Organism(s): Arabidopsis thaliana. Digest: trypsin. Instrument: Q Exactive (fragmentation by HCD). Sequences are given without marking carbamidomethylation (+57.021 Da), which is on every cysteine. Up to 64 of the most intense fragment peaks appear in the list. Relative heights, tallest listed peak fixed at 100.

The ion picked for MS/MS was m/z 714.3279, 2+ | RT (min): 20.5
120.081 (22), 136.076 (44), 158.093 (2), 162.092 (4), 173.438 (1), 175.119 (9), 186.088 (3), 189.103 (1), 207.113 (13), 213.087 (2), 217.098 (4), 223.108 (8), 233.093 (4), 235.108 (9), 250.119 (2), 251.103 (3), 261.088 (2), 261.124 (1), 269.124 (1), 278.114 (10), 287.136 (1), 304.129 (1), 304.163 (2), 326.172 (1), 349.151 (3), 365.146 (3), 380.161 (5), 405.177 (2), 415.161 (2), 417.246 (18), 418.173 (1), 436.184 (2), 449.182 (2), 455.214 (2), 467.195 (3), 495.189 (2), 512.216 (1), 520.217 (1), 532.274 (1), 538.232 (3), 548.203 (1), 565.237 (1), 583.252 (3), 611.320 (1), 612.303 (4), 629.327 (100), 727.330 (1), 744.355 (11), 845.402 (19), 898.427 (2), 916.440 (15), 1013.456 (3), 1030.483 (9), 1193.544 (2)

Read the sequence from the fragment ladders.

The precursor m/z of 714.3279 at charge 2+ translates to a neutral mass of 1426.641 Da.

y-ion ladder, read starting at the C-terminus, from H2O plus a proton (19.018):
y1 175.119: +156.101 = R
y2 304.163: +129.044 = E
y3 417.246: +113.083 = L/I
y4 532.274: +115.028 = D
y5 629.327: +97.053 = P
y6 744.355: +115.028 = D
y7 845.402: +101.047 = T
y8 916.440: +71.038 = A
y9 1030.483: +114.043 = N
y10 1193.544: +163.061 = Y
MH+ exceeds the last y ion by 234.10, corresponding to a gap consistent with A + Y, or F + S, or H + P

b ions, from the N-terminus, starting at a proton (1.007):
b2 235.108: +234.101 = a gap consistent with A + Y, or F + S, or H + P
b4 512.216: +277.108 = a gap consistent with N + Y
b5 583.252: +71.036 = A

Putting the steps together: <gap 234.101>YNATDPDLER. This is not a full sequence. L = Leu or Ile.

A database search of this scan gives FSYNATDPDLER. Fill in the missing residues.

FS accounts for the 234.101 gap (calc. 234.100).
Whole peptide: calculated 1426.636 Da, measured 1426.641.

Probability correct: 99%
Ion assignments: {"y1": 175.119, "y2": 304.163, "y3": 417.246, "y4": 532.274, "y5": 629.327, "y6": 744.355, "y7": 845.402, "y8": 916.440, "y9": 1030.483, "y10": 1193.544, "b2": 235.108, "b4": 512.216, "b5": 583.252, "y1-NH3": 158.093, "y2-NH3": 287.136, "y5-H2O": 611.320, "y5-NH3": 612.303, "y6-NH3": 727.330, "y8-H2O": 898.427, "y9-NH3": 1013.456, "b2-H2O": 217.098, "b3-H2O": 380.161, "b4-NH3": 495.189, "b5-H2O": 565.237, "a2": 207.113, "int NA": 186.088, "int DP": 213.087, "int SY-CO": 223.108, "int SY-H2O": 233.093, "int YN-CO": 250.119, "int SY": 251.103, "int YN": 278.114, "int PDL": 326.172, "int YNA": 349.151, "int SYN": 365.146, "int SYNA": 436.184, "int PDLE": 455.214, "imm F": 120.081, "imm Y": 136.076}